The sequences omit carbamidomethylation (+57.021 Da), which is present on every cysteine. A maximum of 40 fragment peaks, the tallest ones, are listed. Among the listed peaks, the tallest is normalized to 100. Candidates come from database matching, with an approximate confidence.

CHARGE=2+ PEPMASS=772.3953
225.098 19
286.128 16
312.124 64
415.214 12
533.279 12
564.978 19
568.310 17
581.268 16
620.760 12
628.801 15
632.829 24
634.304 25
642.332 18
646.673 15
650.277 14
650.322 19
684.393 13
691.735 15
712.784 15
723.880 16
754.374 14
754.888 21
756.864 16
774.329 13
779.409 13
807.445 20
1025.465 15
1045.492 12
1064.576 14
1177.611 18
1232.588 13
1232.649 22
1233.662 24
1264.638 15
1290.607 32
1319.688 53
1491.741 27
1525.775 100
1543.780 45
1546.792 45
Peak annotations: 312.124 = b3 | 1319.688 = y13 | 1543.780 = precursor | 1233.662 = y12 iso1 | 1232.649 = y12 | 225.098 = b2 | 568.310 = y11++ | 581.268 = b6 | 628.801 = b13++ | 1064.576 = y10 | 650.277 = b7-H2O
Plausible peptides:
* SHSPATSASYIGPIR: 75%
* another sequence or form: 25%

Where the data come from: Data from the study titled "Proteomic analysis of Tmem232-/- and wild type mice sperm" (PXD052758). Sample source (organism): Mus musculus. Sample conditions: material: sperm from caudal epididymis; time: 8 weeks old; multiplexed genotypes: Tmem232 knockout and wild type. Cleavage enzyme: trypsin. Analysis was carried out on timsTOF Pro. Fragment m/z values are singly charged equivalents where a charge could be assigned, and as recorded otherwise.